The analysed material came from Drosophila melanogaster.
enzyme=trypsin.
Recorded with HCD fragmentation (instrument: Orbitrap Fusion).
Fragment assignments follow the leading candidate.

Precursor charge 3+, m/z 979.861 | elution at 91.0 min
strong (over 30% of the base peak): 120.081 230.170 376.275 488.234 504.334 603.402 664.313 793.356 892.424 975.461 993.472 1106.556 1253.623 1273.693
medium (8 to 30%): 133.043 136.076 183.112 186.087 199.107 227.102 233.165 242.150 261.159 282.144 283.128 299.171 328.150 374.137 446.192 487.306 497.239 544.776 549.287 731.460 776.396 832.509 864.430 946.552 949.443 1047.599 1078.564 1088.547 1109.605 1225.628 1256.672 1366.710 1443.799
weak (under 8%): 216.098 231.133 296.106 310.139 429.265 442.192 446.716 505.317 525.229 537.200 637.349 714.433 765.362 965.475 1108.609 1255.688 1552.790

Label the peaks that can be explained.
| m/z | ion |
|---|---|
| 376.275 | y1 +K[+229.1629] |
| 504.334 | y2 +Q |
| 603.402 | y3 +V |
| 731.460 | y4 +Q |
| 832.509 | y5 +T |
| 946.552 | y6 +N |
| 1047.599 | y7 +T |
| 1273.693 | y9 +PE |
| 637.349 | y9(2+) |
| 1443.799 | y11 +GL |
| 549.287 | b3 +[+229.1629]-FGD |
| 664.313 | b4 +D |
| 793.356 | b5 +E |
| 892.424 | b6 +V |
| 993.472 | b7 +T |
| 1106.556 | b8 +I |
| 1253.623 | b9 +F |
| 1366.710 | b10 +I |
| 487.306 | y2-NH3 |
| 714.433 | y4-NH3 |
| 1255.688 | y9-H2O |
| 1256.672 | y9-NH3 |
| 975.461 | b7-H2O |
| 1088.547 | b8-H2O |
| 765.362 | a5 |
| 864.430 | a6 |
| 965.475 | a7 |
| 1078.564 | a8 |
| 1225.628 | a9 |
| 186.087 | int. QG |
| 199.107 | int. PE-CO |
| 216.098 | int. TN |
| 227.102 | int. PE |
| 233.165 | int. IF-CO |
| 242.150 | int. IQ |
| 261.159 | int. IF |
| 299.171 | int. IQG |
| 310.139 | int. PET-H2O |
| 328.150 | int. PET |
| 442.192 | int. PETN |
| 120.081 | Imm-F |
| 230.170 | tag ion |

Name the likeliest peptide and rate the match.
[+229.1629]-FGDDEVTIFIQGLPETNTQVQK[+229.1629]
Chance of being right: 99%

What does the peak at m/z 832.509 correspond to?
At m/z 832.509: y5, corresponding to the last 5 residues (TQVQK), charge 1+.